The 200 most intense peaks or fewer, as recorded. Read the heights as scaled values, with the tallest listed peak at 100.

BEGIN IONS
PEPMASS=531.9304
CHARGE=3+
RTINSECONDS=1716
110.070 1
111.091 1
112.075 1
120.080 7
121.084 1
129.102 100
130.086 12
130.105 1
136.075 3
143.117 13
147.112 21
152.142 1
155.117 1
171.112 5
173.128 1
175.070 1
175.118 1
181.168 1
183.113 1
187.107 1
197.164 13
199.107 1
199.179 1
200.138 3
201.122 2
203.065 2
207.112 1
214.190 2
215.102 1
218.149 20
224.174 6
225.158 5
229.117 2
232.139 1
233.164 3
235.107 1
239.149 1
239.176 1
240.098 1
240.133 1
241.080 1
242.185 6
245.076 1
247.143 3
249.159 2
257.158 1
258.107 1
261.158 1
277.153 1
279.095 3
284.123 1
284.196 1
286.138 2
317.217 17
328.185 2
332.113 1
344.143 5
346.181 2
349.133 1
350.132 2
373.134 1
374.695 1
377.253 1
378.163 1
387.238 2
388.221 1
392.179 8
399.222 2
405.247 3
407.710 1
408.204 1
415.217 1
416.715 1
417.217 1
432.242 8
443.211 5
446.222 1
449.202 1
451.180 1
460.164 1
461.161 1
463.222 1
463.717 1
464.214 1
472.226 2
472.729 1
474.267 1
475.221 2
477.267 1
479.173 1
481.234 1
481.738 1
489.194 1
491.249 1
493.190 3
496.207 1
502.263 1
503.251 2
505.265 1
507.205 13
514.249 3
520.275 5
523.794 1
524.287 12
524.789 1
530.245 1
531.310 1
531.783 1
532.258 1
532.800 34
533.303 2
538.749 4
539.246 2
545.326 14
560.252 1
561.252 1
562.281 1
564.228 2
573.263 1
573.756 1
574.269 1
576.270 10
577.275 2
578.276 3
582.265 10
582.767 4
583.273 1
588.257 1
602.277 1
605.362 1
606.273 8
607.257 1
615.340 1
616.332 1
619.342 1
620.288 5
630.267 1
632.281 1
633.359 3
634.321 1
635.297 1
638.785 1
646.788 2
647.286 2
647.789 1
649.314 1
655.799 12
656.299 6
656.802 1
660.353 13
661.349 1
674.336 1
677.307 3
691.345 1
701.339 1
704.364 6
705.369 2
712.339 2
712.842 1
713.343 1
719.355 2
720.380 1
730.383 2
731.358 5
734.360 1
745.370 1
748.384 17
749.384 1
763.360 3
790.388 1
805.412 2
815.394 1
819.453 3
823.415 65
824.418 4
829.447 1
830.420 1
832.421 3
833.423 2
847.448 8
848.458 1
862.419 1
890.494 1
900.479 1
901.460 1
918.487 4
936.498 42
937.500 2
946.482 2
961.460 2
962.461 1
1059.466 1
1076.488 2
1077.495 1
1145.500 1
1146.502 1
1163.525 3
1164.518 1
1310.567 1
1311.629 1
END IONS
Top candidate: GLIFSDEQKTENGR (secure)
PTMs: none; Monoisotopic mass: 1592.7794 Da; Intensity explained: 17%; Observed mass: 1592.769 Da; Residues the ladder does not order: G1-L2
Fragment annotation: 120.080 (immonium F), 121.084 (immonium F M+1), 143.117 (a2), 171.112 (b2), 175.118 (y1), 232.139 (y2), 284.196 (b3), 346.181 (y3), 407.710 (y7-H2O²⁺), 408.204 (y7-NH3²⁺), 416.715 (y7²⁺), 417.217 (y7²⁺ M+1), 472.226 (y8-H2O²⁺), 472.729 (y8-H2O²⁺ M+1), 475.221 (y4), 481.234 (y8²⁺), 481.738 (y8²⁺ M+1), 538.749 (y9²⁺), 539.246 (y9²⁺ M+1), 573.263 (y10-H2O²⁺), 573.756 (y10-NH3²⁺), 576.270 (y5), 577.275 (y5 M+1), 582.265 (y10²⁺), 582.767 (y10²⁺ M+1), 583.273 (y10²⁺ M+2), 646.788 (y11-H2O²⁺), 647.286 (y11-NH3²⁺), 647.789 (y11-NH3²⁺ M+1), 655.799 (y11²⁺), 656.299 (y11²⁺ M+1), 656.802 (y11²⁺ M+2), 704.364 (y6), 705.369 (y6 M+1), 712.339 (y12²⁺), 712.842 (y12²⁺ M+1), 713.343 (y12²⁺ M+2), 815.394 (y7-NH3), 832.421 (y7), 833.423 (y7 M+1), 961.460 (y8), 962.461 (y8 M+1), 1059.466 (y9-NH3), 1076.488 (y9), 1077.495 (y9 M+1), 1163.525 (y10)
Probably mixed in: KLYDIDVAK (2+, m/z 532.80): 147.112 (y1), 218.149 (y2), 242.185 (b2), 317.217 (y3), 405.247 (b3), 432.242 (y4), 520.275 (b4), 545.326 (y5), 633.359 (b5), 660.353 (y6), 748.384 (b6), 823.415 (y7), 847.448 (b7), 918.487 (b8), 936.498 (y8)

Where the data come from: Cleaved with trypsin. Fragment spectra were generated by HCD and measured on Orbitrap Exploris 480.